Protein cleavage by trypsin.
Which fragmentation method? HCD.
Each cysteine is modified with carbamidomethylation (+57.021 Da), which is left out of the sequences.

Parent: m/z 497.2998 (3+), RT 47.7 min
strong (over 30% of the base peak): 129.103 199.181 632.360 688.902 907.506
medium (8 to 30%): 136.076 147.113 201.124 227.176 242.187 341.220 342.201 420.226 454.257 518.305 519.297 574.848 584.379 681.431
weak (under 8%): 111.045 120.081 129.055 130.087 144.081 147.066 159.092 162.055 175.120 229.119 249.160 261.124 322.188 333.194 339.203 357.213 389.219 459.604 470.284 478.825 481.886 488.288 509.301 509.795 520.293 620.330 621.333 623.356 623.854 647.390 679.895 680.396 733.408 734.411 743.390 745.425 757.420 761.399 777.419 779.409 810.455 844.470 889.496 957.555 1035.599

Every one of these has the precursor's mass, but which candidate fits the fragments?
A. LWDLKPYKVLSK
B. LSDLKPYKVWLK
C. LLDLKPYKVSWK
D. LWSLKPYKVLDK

Choice C, LLDLKPYKVSWK. The number of matched b and y ions is 2 for A, 3 for B, 15 for C and 2 for D.

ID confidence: near certain
What each peak is: 129.10 (y1-H2O) | 130.09 (y1-NH3) | 136.08 (imm(Y)) | 147.11 (y1) | 159.09 (imm(W)) | 199.18 (a2) | 201.12 (int(LD-CO)) | 227.18 (b2) | 229.12 (int(LD)) | 242.19 (int(LK)) | 261.12 (int(PY)) | 333.19 (y2) | 342.20 (b3) | 357.21 (int(DLK)) | 389.22 (int(KPY)) | 420.23 (y3) | 454.26 (y7²⁺) | 459.60 (y11³⁺) | 488.29 (int(PYKV)) | 509.30 (y8-H2O²⁺) | 509.80 (y8-NH3²⁺) | 518.31 (y8²⁺) | 519.30 (y4) | 574.85 (y9²⁺) | 623.36 (y10-H2O²⁺) | 623.85 (y10-NH3²⁺) | 632.36 (y10²⁺) | 647.39 (y5) | 679.90 (y11-H2O²⁺) | 680.40 (y11-NH3²⁺) | 688.90 (y11²⁺) | 761.40 (int(PYKVSW)) | 810.46 (y6) | 889.50 (y7-H2O) | 907.51 (y7) | 1035.60 (y8)